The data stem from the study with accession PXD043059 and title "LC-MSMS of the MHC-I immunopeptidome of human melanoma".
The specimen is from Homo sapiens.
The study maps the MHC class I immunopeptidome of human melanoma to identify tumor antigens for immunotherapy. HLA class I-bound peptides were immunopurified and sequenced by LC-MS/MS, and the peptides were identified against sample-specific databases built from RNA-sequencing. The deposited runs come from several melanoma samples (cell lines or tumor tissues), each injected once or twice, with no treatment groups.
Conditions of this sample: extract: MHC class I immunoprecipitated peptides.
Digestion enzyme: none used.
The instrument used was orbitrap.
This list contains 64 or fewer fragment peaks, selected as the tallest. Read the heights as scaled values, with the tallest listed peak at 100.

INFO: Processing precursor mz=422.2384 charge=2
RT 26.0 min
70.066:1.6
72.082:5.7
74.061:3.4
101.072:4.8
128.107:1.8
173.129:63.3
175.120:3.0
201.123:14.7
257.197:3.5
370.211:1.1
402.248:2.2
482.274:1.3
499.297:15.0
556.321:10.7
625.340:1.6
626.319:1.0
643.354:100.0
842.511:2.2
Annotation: P immonium 70.066, V immonium 72.082, a1 74.061, a2 173.129, y1 175.120, b2 201.123, y4 402.248, y5-NH3 482.274, y5 499.297, y6 556.321, y7-H2O 625.340, y7-NH3 626.319, y7 643.354
Match: TVSGPGVAR
Confidence: 0.99
Runners-up: none found
Chemical formula: C35H62N12O12
Theoretical neutral mass: 842.4610 Da
Error: +1.5 ppm
Explained intensity: 94%
Cleavages seen: 5 of 8
Species: Homo sapiens
Neutral mass: 842.462 Da
Residues the ladder does not order: T1-V2, G6-A8